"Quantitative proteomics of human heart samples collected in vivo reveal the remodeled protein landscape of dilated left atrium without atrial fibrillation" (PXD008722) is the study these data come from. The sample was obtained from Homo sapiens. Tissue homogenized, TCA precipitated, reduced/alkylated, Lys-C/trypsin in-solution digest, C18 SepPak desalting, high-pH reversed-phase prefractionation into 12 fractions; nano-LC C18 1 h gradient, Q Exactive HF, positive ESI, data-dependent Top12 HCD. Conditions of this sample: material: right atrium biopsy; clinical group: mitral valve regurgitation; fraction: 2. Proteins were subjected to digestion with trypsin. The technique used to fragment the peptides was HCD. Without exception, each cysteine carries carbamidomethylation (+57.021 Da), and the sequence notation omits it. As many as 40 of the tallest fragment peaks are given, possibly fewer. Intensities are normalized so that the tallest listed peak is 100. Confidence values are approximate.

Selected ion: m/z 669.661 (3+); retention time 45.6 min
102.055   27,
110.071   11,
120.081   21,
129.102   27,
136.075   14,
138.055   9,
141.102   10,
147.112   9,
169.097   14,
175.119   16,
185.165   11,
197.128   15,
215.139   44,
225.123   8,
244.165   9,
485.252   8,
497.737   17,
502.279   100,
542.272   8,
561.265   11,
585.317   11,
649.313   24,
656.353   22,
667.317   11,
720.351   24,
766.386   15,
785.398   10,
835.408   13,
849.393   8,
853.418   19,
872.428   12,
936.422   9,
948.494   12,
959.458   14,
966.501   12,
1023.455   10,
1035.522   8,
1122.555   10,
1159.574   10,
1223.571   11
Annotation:
102.06,a1
110.07,H immonium
120.08,F immonium
175.12,y1
215.14,a2
225.12,b2-H2O
485.25,y4-NH3
502.28,y4
585.32,y5-CH4SO
649.31,y5
656.35,y6-CH4SO
667.32,b6-H2O
720.35,y6
766.39,b7-H2O
785.40,y7-CH4SO
849.39,y7
853.42,b8-H2O
872.43,y8-CH4SO
936.42,y8
959.46,y9-CH4SO
966.50,b9-H2O
1023.46,y9
1159.57,y11-CH4SO
1223.57,y11
Likeliest peptide: ELGFTHVSLSSEAM[+15.9949]PMVR
Confidence: 0.90
Modified residues: oxidation on M14; Matched intensity: 70%; Backbone bonds with an ion: 8 of 17; Protein match: 5-oxoprolinase (OPLAH, O14841); Protein positions: 210-227; Protein's organism: Homo sapiens; Measured neutral mass: 2005.961 Da